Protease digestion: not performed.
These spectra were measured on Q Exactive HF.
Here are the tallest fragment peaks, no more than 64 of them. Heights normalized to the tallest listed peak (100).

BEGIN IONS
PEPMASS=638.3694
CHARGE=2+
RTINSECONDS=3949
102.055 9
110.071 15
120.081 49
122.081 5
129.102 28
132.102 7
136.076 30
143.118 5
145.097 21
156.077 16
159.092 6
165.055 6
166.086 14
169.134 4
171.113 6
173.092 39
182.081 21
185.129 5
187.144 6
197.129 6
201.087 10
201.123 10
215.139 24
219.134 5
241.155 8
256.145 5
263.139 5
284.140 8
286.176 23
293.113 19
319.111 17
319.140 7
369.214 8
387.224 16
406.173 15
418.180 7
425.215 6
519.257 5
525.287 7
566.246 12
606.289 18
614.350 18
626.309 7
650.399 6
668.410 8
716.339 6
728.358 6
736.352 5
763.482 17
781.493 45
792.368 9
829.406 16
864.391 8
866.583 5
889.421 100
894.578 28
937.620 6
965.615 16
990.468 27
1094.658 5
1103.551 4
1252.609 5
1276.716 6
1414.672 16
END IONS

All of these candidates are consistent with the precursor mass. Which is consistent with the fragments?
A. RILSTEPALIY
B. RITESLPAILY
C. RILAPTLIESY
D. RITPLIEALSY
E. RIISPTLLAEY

Option E, RIISPTLLAEY. b and y ion matches: 3 for A, 2 for B, 2 for C, 2 for D and 6 for E.

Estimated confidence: almost certain
Peak identities: 182.081 y1; 668.410 b6; 781.493 b7; 894.578 b8; 965.615 b9; 1094.658 b10; 293.113 y2-H2O; 650.399 b6-H2O; 763.482 b7-H2O; 866.583 a8; 937.620 a9; 102.055 immonium E; 136.076 immonium Y